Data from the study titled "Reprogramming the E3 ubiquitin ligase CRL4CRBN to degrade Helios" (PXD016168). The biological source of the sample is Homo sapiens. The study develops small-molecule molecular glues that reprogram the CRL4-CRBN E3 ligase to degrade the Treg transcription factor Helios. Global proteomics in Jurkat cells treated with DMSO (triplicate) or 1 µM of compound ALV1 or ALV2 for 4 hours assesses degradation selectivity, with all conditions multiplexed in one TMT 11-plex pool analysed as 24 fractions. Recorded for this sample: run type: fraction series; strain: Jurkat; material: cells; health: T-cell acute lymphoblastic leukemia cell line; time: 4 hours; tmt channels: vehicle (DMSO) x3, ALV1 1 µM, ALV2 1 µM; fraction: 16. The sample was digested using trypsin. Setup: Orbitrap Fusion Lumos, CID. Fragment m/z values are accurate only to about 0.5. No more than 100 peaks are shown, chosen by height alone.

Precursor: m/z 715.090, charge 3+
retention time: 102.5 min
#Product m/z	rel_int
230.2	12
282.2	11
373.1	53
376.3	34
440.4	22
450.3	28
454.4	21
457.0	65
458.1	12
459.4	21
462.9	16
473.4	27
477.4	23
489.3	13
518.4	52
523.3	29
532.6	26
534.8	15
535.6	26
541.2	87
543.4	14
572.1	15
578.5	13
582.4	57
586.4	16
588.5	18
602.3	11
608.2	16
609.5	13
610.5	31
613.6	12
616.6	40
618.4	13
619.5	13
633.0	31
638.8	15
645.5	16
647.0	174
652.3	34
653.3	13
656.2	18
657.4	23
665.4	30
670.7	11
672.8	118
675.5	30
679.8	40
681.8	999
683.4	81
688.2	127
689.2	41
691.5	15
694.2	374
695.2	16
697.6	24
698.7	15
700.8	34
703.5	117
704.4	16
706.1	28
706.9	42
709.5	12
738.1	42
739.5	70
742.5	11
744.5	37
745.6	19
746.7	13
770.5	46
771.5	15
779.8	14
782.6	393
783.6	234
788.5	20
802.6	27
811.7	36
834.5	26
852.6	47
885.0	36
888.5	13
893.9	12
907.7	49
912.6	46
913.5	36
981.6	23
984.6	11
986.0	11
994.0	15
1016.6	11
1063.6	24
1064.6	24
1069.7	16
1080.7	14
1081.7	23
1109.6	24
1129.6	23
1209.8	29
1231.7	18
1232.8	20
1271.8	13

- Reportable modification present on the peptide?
  Yes, it carries a TMT 6/10/11-plex tag on the N-terminus and a TMT 6/10/11-plex tag on K18.

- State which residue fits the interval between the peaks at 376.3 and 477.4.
  Measured gap 101.1 versus residue mass 101.0: a match to threonine (T).

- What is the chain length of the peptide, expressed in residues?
  18 amino acid residues.

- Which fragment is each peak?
  376.3	y1
457.0	y7++
459.4	y2-H2O
477.4	y2
523.3	b9-H2O++
541.2	y9++
616.6	b11++
633.0	y11++
672.8	y12-H2O++ or y12-NH3++
681.8	y12++
683.4	b5
744.5	y5
745.6	y5 M+1
782.6	b6
783.6	b6 M+1
912.6	y7
1063.6	b9

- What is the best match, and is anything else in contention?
  1. [TMT6plex]-APSTPVPPSPAPAPGLTK[TMT6plex] (confident, 99%)

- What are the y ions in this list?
  y1, y2, y5, y7, y9, y11 and y12.

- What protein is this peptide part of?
  Microspherule protein 1 (MCRS1, Q96EZ8), residues 100 to 117.

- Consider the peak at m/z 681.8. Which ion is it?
  The peak at m/z 681.8 is the ion y12++, which here means the last 12 residues (PPSPAPAPGLTK), charge 2+.

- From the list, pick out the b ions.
  b5, b6, b9 and b11.